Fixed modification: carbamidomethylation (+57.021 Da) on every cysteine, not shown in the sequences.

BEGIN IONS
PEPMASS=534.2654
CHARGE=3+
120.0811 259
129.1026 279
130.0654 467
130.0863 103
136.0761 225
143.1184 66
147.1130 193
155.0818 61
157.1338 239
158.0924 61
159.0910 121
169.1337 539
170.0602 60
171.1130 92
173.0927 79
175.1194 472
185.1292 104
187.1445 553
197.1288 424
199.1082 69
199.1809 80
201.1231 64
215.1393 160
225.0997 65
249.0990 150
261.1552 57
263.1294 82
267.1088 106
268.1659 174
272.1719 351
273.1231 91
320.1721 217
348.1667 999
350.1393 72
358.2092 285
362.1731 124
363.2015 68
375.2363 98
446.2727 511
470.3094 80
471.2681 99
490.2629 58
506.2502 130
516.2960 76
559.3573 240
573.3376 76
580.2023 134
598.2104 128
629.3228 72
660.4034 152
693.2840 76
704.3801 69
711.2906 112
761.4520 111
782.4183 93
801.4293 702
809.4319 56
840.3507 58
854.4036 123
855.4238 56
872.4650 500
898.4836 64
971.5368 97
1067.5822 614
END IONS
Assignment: EHTDDLETTIATVR
Confidence in the match: secure, 99%
Other contenders: none close
Formula: C66H109N19O27; Share of listed intensity explained: 22%; Backbone bonds with an ion: 9 of 13; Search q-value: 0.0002; Protein match: asparagine synthase (glutamine-hydrolyzing) (asnO2, A0ABY3YU25); Position in protein: 229-242; Measured neutral mass: 1599.774 Da
Interpreted peaks: 175.1194 [y_1+ +R], 375.2363 [y_3+ +TV], 446.2727 [y_4+ +A], 559.3573 [y_5+ +I], 660.4034 [y_6+ +T], 761.4520 [y_7+ +T], 267.1088 [b_2+ +EH], 598.2104 [b_5+ +TDD], 711.2906 [b_6+ +L], 158.0924 [y_1-NH3+], 358.2092 [y_3-NH3+], 249.0990 [b_2-H2O+], 580.2023 [b_5-H2O+], 693.2840 [b_6-H2O+]

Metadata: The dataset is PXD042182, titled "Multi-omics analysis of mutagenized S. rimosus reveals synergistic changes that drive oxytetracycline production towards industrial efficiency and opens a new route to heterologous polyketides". Organism: Streptomyces rimosus subsp. rimosus. The sample: material: cells. The peptides result from digestion with trypsin. Measured on Q Exactive HF. The peak lists were processed by MaxQuant, which moves fragments of known charge to their 1+ m/z.